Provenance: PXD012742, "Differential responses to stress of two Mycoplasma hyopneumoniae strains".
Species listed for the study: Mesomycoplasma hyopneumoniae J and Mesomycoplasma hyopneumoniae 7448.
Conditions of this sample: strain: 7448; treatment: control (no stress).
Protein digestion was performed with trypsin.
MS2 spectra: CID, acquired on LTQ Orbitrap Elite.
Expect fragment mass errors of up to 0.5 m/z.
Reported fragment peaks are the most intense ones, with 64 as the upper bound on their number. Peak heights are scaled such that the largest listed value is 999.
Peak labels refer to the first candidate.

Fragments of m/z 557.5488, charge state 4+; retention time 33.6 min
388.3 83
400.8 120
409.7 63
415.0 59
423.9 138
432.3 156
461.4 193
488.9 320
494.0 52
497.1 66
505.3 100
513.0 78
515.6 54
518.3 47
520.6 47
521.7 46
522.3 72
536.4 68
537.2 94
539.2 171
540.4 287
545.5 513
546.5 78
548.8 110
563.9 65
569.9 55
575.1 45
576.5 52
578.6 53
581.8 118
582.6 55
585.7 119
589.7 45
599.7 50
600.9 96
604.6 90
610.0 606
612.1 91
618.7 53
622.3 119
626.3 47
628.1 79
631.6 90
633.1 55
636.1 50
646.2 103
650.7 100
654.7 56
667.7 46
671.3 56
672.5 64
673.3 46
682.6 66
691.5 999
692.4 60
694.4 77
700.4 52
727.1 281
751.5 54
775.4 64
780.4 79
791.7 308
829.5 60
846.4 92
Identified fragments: 423.9 b7++; 432.3 y7++; 461.4 y11+++; 488.9 y8++; 505.3 b8++; 518.3 b4; 545.5 y9++; 610.0 y10++; 646.2 b5; 691.5 y11++; 727.1 y12++; 775.4 b6; 791.7 y13++
Ranked matches:
1. FKEIQEAYEILSDETKRK | 99%
PTMs: none | Monoisotopic mass: 2226.1532 Da | Error: +5.8 ppm | Explained intensity: 50% | Backbone bonds with an ion: 8 of 17 | Protein: Chaperone protein DnaJ (dnaJ, Q601X8) | Stretches of unproven order: F1-I4, S12-K18